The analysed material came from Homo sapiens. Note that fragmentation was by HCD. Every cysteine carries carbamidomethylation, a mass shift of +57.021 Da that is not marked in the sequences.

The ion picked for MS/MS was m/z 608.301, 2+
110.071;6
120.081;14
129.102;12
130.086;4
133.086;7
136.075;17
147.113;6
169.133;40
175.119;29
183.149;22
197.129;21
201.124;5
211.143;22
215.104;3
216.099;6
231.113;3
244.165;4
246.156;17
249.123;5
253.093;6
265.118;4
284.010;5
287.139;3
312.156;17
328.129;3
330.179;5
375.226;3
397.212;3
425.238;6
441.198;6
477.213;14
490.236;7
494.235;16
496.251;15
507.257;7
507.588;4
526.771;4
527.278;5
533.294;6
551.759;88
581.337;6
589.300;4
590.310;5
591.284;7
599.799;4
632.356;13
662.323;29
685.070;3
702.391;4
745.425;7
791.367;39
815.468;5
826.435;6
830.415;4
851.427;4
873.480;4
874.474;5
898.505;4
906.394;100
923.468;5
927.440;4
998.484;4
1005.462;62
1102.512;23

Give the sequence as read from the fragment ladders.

A precursor at m/z 608.301 with charge 2+ means a neutral mass of 1214.587 Da.

y-ion series, C-terminus onward, starting at 19.018 (water plus a proton):
y1 175.119: +156.101 = R
y3 490.236: +315.117 = a gap, perhaps E + W
y4 591.284: +101.048 = T
y5 662.323: +71.039 = A
y6 791.367: +129.044 = E
y7 906.394: +115.027 = D
y8 1005.462: +99.068 = V
y9 1102.512: +97.050 = P
From the last y ion up to MH+: 113.08 = L/I

Stepping through the b ions from the N-terminus, beginning from a proton (1.007):
b2 211.143: +210.136 = a gap, perhaps L/I + P
b4 425.238: +214.095 = a gap, perhaps D + V

From these steps alone: LPVDEAT(315.117 Da)R. Read L as L or I.

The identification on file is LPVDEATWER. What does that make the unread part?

The gap of 315.117 is WE, calculated 315.122.
The peptide's calculated mass is 1214.593 Da.

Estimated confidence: near certain
Peak assignments: y7 = 906.394; y9^2 = 551.759; y8 = 1005.462; internal-PV-CO = 169.133; y6 = 791.367; y1 = 175.119; y5 = 662.323; y9 = 1102.512; b2 = 211.143; a2 = 183.149; internal-PV = 197.129; internal-PVD = 312.156; y8-H2O^2 = 494.235; y4 = 591.284; y3 = 490.236; internal-PVDE = 441.198; b4 = 425.238; internal-VD = 215.104